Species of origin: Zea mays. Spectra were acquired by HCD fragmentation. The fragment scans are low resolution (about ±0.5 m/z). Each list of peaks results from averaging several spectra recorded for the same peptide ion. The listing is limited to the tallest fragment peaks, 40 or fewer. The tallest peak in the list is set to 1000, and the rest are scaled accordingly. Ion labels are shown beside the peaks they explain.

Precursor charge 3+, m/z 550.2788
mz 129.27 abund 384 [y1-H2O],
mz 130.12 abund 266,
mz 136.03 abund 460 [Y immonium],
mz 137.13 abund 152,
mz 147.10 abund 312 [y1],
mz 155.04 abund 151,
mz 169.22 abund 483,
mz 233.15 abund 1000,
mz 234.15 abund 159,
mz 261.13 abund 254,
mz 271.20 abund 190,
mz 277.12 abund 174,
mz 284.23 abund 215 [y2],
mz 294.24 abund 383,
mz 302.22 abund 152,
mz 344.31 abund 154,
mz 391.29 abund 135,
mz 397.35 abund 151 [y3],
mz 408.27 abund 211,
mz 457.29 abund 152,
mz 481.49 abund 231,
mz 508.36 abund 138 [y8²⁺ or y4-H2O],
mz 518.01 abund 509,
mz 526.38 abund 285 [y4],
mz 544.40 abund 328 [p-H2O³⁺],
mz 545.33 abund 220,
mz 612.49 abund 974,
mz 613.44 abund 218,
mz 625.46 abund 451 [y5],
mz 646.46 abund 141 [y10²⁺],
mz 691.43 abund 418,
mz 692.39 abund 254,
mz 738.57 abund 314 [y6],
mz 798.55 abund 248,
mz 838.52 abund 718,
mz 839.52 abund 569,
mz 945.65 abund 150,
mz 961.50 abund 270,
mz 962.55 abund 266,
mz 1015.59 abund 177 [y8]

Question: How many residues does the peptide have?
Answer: It contains 13 residues.

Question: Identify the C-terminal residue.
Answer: Lysine, symbol K.

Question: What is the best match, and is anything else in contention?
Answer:
1) EDLFENYLVELHK, confident, 99%

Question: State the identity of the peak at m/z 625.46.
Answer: m/z 625.46 is identified as y5, representing the last 5 residues (VELHK), charge 1+.

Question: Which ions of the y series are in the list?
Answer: y1, y2, y3, y4, y5, y6, y8 and y10.